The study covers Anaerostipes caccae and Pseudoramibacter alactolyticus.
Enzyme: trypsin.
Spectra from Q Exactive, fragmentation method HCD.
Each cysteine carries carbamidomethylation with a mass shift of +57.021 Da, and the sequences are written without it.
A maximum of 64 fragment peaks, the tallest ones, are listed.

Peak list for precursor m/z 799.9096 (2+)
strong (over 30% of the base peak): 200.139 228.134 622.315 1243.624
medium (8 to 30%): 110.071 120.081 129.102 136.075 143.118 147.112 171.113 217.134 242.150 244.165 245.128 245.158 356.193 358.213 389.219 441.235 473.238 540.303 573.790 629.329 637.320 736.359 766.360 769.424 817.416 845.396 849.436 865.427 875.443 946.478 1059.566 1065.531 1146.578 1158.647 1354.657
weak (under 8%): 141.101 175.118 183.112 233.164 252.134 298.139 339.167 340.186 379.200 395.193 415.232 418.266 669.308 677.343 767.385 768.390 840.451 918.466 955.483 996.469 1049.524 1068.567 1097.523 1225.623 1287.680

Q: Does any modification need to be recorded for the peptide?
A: Modifications to report: none.

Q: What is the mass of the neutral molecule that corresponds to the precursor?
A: The value is 1597.805 Da, the product of (m/z − 1.00728) and 2.

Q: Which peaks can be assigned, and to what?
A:
147.112	y1 +K
379.200	y3 +MT
736.359	y6 +EEV
849.436	y7 +I
1049.524	y9 +AE
1146.578	y10 +P
573.790	y10 2+
1243.624	y11 +P
622.315	y11 2+
228.134	b2 +NI
356.193	b3 +Q
129.102	y1-H2O
1225.623	y11-H2O
1354.657	y12-NH3
677.343	y12-H2O 2+
339.167	b3-NH3
200.139	a2
242.150	internal-IQ
298.139	internal-PAE
395.193	internal-PPAE
637.320	internal-PPAEIE
669.308	internal-PAEIEE

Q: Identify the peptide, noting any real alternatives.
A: NIQPPAEIEEVMTK
Estimated confidence: very high

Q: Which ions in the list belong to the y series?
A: y1, y3, y6, y7, y9, y10 and y11.